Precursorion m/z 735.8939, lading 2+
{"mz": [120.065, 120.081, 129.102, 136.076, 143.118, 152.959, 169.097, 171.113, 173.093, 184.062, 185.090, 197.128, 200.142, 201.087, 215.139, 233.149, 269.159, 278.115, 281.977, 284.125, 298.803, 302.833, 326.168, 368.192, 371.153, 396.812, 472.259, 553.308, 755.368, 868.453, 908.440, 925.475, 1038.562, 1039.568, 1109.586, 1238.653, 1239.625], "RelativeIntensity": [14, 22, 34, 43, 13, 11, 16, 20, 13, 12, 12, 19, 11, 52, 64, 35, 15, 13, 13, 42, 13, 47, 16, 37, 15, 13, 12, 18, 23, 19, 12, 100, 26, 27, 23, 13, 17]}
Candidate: SIRGEDPLGIEALT (confidence 0.90)
Modified residues: none
Elemental formula: C63H107N17O23
Theoretical neutral mass: 1469.7726 Da
Error: +0.5 ppm
Explained intensity: 37%
Neutral mass: 1469.773 Da
Peaks accounted for: 120.065 is y1, 215.139 is y2-H2O, 233.149 is y2, 755.368 is b7, 868.453 is b8, 908.440 is b9-NH3, 925.475 is b9, 1038.562 is b10, 1039.568 is b10 M+1, 1238.653 is b12

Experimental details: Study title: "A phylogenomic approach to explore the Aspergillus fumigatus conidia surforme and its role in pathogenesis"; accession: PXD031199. The sample: material: conidial surface peptides (trypsin shaving); medium: potato dextrose agar. The peptides come from proteins digested with trypsin. Note that the instrument was Q Exactive HF.